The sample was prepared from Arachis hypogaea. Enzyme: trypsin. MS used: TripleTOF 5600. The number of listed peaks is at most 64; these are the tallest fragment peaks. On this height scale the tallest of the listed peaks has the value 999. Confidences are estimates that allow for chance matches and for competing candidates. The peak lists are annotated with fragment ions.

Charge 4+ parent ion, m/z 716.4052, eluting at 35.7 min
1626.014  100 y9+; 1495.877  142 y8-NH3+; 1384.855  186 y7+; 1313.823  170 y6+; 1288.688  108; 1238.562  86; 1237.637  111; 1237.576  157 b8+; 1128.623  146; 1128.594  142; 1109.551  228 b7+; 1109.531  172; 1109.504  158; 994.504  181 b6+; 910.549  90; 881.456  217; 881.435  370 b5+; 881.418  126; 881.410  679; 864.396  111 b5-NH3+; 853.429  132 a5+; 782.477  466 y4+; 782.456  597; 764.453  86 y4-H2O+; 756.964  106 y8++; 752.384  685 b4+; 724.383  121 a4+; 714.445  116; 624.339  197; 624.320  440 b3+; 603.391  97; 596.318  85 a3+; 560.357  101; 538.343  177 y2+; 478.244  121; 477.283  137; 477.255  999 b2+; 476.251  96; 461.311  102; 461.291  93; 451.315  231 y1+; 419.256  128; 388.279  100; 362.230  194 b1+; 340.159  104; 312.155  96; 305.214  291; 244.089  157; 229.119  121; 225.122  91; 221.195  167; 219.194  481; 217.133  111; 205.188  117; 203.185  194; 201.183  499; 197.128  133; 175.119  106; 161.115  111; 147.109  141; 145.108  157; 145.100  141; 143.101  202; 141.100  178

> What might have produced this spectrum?
[iTRAQ8plex]-GDFQELDQIQAVK[iTRAQ8plex]PFSK[iTRAQ8plex], very strong

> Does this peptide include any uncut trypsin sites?
No site was missed.